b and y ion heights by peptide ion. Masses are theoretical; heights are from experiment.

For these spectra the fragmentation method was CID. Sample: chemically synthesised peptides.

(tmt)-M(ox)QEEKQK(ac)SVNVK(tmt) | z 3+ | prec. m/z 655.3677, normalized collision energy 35
634.307,100 (b3+)
601.377,64 (y8++)
891.444,48 (b5+)
505.264,45 (b2+)
730.420,41 (y10++)
794.914,41 (b11++)
537.329,33 (y7++)
376.276,22 (y1+)
665.898,8 (y9++)
595.308,5 (b7++)
377.206,3 (b1+)
1073.652,2 (y7+)
1330.789,1 (y9+)

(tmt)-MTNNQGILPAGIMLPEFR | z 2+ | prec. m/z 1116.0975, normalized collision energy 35
1130.603,100 (y10+)
988.508,68 (b7+)
1243.687,50 (y11+)
1101.592,46 (b8+)
875.424,32 (b6+)
1413.792,29 (y13+)
548.283,22 (y4+)
818.403,20 (b5+)
1683.912,19 (b14+)
962.513,17 (y8+)
792.407,16 (y6+)
885.472,13 (y16++)
690.344,12 (b4+)
1570.828,11 (b13+)
661.367,10 (y5+)
1269.682,10 (b10+)
1439.788,10 (b12+)
1033.550,9 (y9+)
1541.851,9 (y14+)
1870.984,9 (y17+)
707.400,8 (y13++)
1356.771,8 (y12+)
576.301,7 (b3+)
1326.704,7 (b11+)
1655.894,7 (y15+)
1769.937,6 (y16+)
905.491,5 (y7+)
361.211,4 (b1+)
462.258,4 (b2+)
828.451,4 (y15++)
1198.645,4 (b9+)
1910.008,4 (b16+)
322.187,3 (y2+)
622.347,2 (y11++)
771.429,2 (y14++)
935.996,2 (y17++)
451.230,1 (y3+)
565.805,1 (y10++)
678.889,1 (y12++)

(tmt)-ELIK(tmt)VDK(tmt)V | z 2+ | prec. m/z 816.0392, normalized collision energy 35
1156.734,100 (b6+)
475.344,84 (y2+)
578.871,48 (b6++)
472.297,37 (b2+)
636.936,33 (y7++)
757.500,33 (b7++)
359.213,26 (b1+)
1046.697,20 (y5+)
942.639,19 (b4+)
585.381,15 (b3+)
689.440,13 (y4+)
1041.707,13 (b5+)
590.371,9 (y3+)
1159.781,9 (y6+)
1272.865,9 (y7+)
471.823,5 (b4++)
580.394,5 (y6++)
523.852,3 (y5++)
345.223,2 (y4++)
521.357,2 (b5++)

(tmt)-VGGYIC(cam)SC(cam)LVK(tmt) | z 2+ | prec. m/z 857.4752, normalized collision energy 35
376.276,100 (y1+)
475.344,72 (y2+)
588.428,54 (y3+)
835.491,6 (y5+)
606.345,5 (b4+)
995.522,5 (y6+)
1338.675,5 (b10+)
1385.712,5 (y10+)
719.429,4 (b5+)
1108.606,3 (y7+)
1239.606,3 (b9+)
329.239,2 (b1+)
386.260,2 (b2+)
443.282,2 (b3+)
748.459,2 (y4+)
879.460,2 (b6+)
1126.522,2 (b8+)
1328.690,1 (y9+)

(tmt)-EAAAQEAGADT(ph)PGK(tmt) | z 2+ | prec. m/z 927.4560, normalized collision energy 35
530.350,100 (y3+)
829.425,79 (b6+)
1143.548,43 (b10+)
376.276,21 (y1+)
900.462,18 (b7+)
700.383,13 (b5+)
1028.521,10 (b9+)
572.324,9 (b4+)
501.287,8 (b3+)
897.428,8 (y6+)
1025.487,8 (y8+)
711.364,7 (y4+)
359.213,6 (b1+)
433.297,6 (y2+)
957.484,6 (b8+)
954.450,5 (y7+)
430.250,4 (b2+)
826.391,4 (y5+)
1478.636,4 (b13+)
1324.562,3 (b11+)
1353.625,3 (y11+)
1495.699,2 (y13+)
712.835,1 (y12++)
748.353,1 (y13++)
1154.529,1 (y9+)

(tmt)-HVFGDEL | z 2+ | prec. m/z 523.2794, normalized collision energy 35
457.732,100 (b6++)
466.298,26 (b2+)
393.211,24 (b5++)
613.366,16 (b3+)
785.414,15 (b5+)
580.261,11 (y5+)
670.387,5 (b4+)
914.457,5 (b6+)
367.229,4 (b1+)
261.145,2 (y2+)
335.697,2 (b4++)
433.193,2 (y4+)
679.330,2 (y6+)
376.171,1 (y3+)

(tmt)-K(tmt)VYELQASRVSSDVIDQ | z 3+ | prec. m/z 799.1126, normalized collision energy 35
1067.617,100 (b15++)
1011.075,83 (b14++)
961.541,53 (b13++)
1125.131,53 (b16++)
610.376,8 (b6++)
767.461,8 (b9++)
816.995,8 (b10++)
262.103,6 (y2+)
489.805,5 (b4++)
546.347,5 (b5++)
645.895,5 (b7++)
860.512,5 (b11++)
689.411,3 (b8++)
904.028,3 (b12++)
904.955,3 (y16++)
375.187,2 (y3+)
425.284,2 (b3++)
587.428,2 (b1+)
676.315,2 (y6+)
763.347,2 (y7+)
1105.548,2 (y10+)
1176.585,2 (y11+)

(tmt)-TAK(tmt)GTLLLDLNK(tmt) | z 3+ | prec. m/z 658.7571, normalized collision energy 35
686.434,100 (b9++)
572.379,66 (b7++)
603.403,44 (y3+)
515.837,32 (b6++)
718.430,30 (y4+)
628.921,27 (b8++)
799.998,23 (b11++)
490.319,20 (y2+)
831.514,19 (y5+)
459.295,16 (b5++)
376.276,15 (y1+)
742.976,9 (b10++)
822.527,8 (y11++)
608.379,7 (y9++)
331.218,5 (b1+)
787.008,5 (y10++)
944.598,5 (y6+)
1143.750,4 (b7+)
1158.729,3 (y8+)
1215.751,3 (y9+)
402.255,2 (b2+)
408.771,2 (b4++)
1371.861,2 (b9+)
302.205,1 (y3++)
816.534,1 (b4+)
1256.834,1 (b8+)

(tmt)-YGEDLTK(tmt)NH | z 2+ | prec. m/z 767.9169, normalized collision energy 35
690.382,100 (b8++)
694.325,56 (b4+)
841.509,37 (y5+)
728.425,20 (y4+)
633.361,18 (b7++)
579.298,13 (b3+)
1379.757,13 (b8+)
956.536,11 (y6+)
1142.600,9 (y8+)
393.234,6 (b1+)
627.378,6 (y3+)
807.409,5 (b5+)
908.456,4 (b6+)
364.716,3 (y4++)
571.804,3 (y8++)
1265.714,3 (b7+)
450.255,2 (b2+)
1085.579,2 (y7+)
270.120,1 (y2+)
543.293,1 (y7++)

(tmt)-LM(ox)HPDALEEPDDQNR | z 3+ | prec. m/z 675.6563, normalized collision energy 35
641.321,100 (b9++)
744.327,93 (y6+)
627.349,73 (b3+)
576.800,67 (b8++)
873.370,43 (y7+)
455.736,40 (b6++)
420.218,37 (b5++)
512.278,33 (b7++)
647.274,33 (y5+)
651.284,30 (y11++)
699.810,30 (y12++)
1002.412,27 (y8+)
532.247,23 (y4+)
747.361,13 (b11++)
925.925,13 (b14++)
372.667,10 (y6++)
417.220,10 (y3+)
593.770,10 (y10++)
1115.496,10 (y9+)
1186.533,10 (y10+)
490.290,7 (b2+)
558.252,7 (y9++)
841.857,7 (y14++)
437.188,3 (y7++)
868.904,3 (b13++)
910.465,3 (b6+)
1023.549,3 (b7+)
1281.635,3 (b9+)